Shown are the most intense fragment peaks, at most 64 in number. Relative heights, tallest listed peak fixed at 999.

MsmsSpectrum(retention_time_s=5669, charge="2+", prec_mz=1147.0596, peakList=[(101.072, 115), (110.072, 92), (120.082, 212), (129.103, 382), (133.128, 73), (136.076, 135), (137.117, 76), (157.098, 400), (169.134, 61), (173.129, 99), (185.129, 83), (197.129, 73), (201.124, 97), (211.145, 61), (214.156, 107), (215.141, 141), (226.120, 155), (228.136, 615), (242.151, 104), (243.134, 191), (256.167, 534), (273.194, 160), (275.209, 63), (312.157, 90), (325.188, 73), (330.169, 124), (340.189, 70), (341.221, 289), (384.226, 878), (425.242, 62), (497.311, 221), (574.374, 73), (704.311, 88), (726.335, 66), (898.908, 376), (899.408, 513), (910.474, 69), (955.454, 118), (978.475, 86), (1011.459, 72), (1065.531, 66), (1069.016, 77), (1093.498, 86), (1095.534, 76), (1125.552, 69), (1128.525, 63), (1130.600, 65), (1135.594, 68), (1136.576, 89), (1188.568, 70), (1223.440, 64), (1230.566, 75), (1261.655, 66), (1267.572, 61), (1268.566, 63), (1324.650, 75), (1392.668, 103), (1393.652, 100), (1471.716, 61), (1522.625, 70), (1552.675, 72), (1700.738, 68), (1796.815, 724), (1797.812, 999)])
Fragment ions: y2 = 275.21, y4 = 574.37, y7 = 978.48, y8 = 1093.50, y11 = 1392.67, y12 = 1552.68, y14 = 1796.82, y14^2 = 898.91, y15^2 = 955.45, y17^2 = 1069.02, b1 = 157.10, b2 = 256.17, b3 = 384.23, b4 = 497.31, y9-H2O = 1188.57, a1 = 129.10, IP internal = 211.15, QI-CO internal = 214.16, EI-CO internal = 215.14, VQ internal = 228.14, QI internal = 242.15, EI internal = 243.13, VQI internal = 341.22, PFC(+57.02)GEI internal = 704.31, imm. Q = 101.07, imm. F = 120.08, y14^2+i = 899.41, y14+i = 1797.81
Top candidate: (+43.01)-IVQIPFC(+57.02)GEIDC(+57.02)EDWIKK (prob. 0.99)
PTMs: carbamylation on the N-terminus, carbamidomethylation on C7 and carbamidomethylation on C12 | Elemental formula: C102H157N25O31S2 | Calculated mass: 2292.0919 Da | Explained intensity: 72% | Taxon: Homo sapiens | Residues the ladder does not order: P5-F6, G8-I10, C12-D14, W15-I16

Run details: Source organism: Homo sapiens. Recorded for this sample: extract: whole proteome; method: triplex SILAC (light/medium/heavy), basic reversed-phase fractionation, Q Exactive; silac mix: light DMSO, medium lenalidomide 1 uM, heavy lenalidomide 10 uM; fraction: 15. Protease: trypsin. The method of fragmentation was HCD.